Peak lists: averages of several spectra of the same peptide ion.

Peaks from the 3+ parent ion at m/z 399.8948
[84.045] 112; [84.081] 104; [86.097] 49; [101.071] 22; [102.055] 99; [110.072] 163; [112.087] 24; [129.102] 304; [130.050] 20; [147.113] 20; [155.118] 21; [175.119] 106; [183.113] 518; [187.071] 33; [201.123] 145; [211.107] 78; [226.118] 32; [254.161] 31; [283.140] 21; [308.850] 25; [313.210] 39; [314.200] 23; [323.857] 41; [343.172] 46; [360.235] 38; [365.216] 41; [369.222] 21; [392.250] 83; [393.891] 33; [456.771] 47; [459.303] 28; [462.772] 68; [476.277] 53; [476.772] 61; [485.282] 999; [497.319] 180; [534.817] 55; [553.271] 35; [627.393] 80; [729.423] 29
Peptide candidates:
#1 EVGERPAVKRG | high
Modified residues: none
Formula: C50H88N18O16
Calculated mass: 1196.6626 Da
Share of listed intensity explained: 57%
Organism: Escherichia coli
Order taken from the database: P6-A7, K9-G11
What each peak is: 84.045 imm. E-H2O, 84.081 imm. K-NH3, 102.055 a(1), 112.087 imm. R-NH3, 187.071 int GE, 201.123 a(2), 211.107 b(2)-H2O, 254.161 int RP, 314.200 y(6)^2, 323.857 y(9)^3, 343.172 int GER, 360.235 y(3), 392.250 y(7)^2, 393.891 prec-H2O^3, 456.771 y(8)^2, 459.303 y(4), 476.277 y(9)-H2O^2, 476.772 y(9)-NH3^2, 485.282 y(9)^2, 534.817 y(10)^2, 553.271 b(5)-H2O, 627.393 y(6)

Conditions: The sample under study is from Escherichia coli. These are HCD spectra.